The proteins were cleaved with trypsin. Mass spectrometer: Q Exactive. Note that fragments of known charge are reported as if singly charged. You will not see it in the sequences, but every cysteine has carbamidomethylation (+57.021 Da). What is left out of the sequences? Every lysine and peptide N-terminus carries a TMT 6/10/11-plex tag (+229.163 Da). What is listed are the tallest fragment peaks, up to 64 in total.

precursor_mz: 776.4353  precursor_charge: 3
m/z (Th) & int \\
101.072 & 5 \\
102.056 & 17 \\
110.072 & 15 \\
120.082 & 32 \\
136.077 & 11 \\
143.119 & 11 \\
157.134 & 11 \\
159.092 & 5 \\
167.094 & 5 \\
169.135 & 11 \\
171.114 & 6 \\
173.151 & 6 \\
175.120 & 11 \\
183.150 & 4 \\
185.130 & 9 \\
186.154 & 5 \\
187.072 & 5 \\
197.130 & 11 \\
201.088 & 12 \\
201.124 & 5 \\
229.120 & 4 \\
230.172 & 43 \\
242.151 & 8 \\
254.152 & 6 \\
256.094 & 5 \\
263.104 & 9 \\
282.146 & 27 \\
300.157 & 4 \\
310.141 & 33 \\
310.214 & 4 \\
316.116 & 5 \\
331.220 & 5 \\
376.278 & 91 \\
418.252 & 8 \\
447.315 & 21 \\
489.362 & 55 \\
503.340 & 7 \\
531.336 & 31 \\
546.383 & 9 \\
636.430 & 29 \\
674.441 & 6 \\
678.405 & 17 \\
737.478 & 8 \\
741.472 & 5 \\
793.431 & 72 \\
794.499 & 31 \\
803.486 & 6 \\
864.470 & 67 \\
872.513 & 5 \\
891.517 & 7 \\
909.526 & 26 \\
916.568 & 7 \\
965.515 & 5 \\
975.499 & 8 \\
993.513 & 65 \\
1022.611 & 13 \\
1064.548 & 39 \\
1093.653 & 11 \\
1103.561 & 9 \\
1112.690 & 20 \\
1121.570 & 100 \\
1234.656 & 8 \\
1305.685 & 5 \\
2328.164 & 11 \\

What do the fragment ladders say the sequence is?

A neutral mass of 2326.284 Da follows from the precursor at m/z 776.4353 with charge 3+.

Reading the y ions from the C-terminus, with water plus a proton (19.018) as the start:
y1 376.278: +357.260 = K(+229.16)
y2 489.362: +113.084 = L/I
y3 636.430: +147.068 = F
y4 737.478: +101.048 = T
y5 794.499: +57.021 = G
y6 909.526: +115.027 = D
y7 1022.611: +113.085 = L/I
y8 1093.653: +71.042 = A
Step from the last y ion to MH+: 1233.64 = an unresolved gap

b series, N-terminal residue first, counted from a proton (1.007):
b1 331.220: +330.213 = T with the terminal +229.16
b2 418.252: +87.032 = S
b3 531.336: +113.084 = L/I
b4 678.405: +147.069 = F
b5 793.431: +115.026 = D
b6 864.470: +71.039 = A
b7 993.513: +129.043 = E
b8 1064.548: +71.035 = A
b9 1121.570: +57.022 = G
b10 1234.656: +113.086 = L/I
b11 1305.685: +71.029 = A

Answer: the peptide is TSIFDAEAGIALDGTFIK, with calculated mass 2326.283 Da. The mass differences alone cannot distinguish L from I.

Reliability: 99%
Matched peaks: 376.278 = y1 | 489.362 = y2 | 636.430 = y3 | 737.478 = y4 | 794.499 = y5 | 909.526 = y6 | 1022.611 = y7 | 1093.653 = y8 | 331.220 = b1 | 418.252 = b2 | 531.336 = b3 | 678.405 = b4 | 793.431 = b5 | 864.470 = b6 | 993.513 = b7 | 1064.548 = b8 | 1121.570 = b9 | 1234.656 = b10 | 1305.685 = b11 | 891.517 = y6-H2O | 975.499 = b7-H2O | 1103.561 = b9-H2O | 503.340 = a3 | 965.515 = a7 | 143.119 = GI-CO internal | 157.134 = IA-CO internal | 171.114 = GI internal | 185.130 = IA internal | 187.072 = DA internal | 201.088 = AE internal | 201.124 = SI internal | 229.120 = LD internal | 242.151 = AGI internal | 263.104 = FD internal | 300.157 = ALD internal | 316.116 = DAE internal | 102.056 = Imm-E | 120.082 = Imm-F | 230.172 = tag ion